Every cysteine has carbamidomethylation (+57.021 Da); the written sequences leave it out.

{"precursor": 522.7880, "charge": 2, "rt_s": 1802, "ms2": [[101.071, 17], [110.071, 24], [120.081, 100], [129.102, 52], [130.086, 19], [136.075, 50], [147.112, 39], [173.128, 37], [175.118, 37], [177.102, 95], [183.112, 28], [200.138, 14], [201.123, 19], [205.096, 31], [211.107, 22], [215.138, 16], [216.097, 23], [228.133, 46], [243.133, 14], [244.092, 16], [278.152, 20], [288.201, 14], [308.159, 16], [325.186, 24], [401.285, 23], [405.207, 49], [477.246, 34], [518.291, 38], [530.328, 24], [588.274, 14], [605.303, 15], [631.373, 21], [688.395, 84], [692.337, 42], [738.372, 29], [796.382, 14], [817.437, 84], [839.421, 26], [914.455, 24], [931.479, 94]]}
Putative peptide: INEGTELLR (confident, 99%)
Mods: none | Chemical formula: C44H77N13O16 | Calculated monoisotopic mass: 1043.5611 Da | Precursor error: +0.3 ppm | Explained intensity: 35% | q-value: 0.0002 | From protein: Serine/threonine-protein phosphatase (LOC116299393, A0A6P8ID42) | Location: 62-70 | Order not shown by the fragments: none
Peak labels:
m/z 175.12: y1
m/z 200.14: a2
m/z 211.11: b2-NH3
m/z 228.13: b2
m/z 288.20: y2
m/z 401.29: y3
m/z 530.33: y4
m/z 631.37: y5
m/z 688.40: y6
m/z 817.44: y7
m/z 914.46: y8-NH3
m/z 931.48: y8

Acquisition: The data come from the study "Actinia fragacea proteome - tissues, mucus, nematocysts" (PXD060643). The sample material stems from Actinia fragacea. Sample details: extract: SDT buffer protein extract, trypsin digest. Cleavage enzyme: trypsin. Instrument used: Q Exactive HF.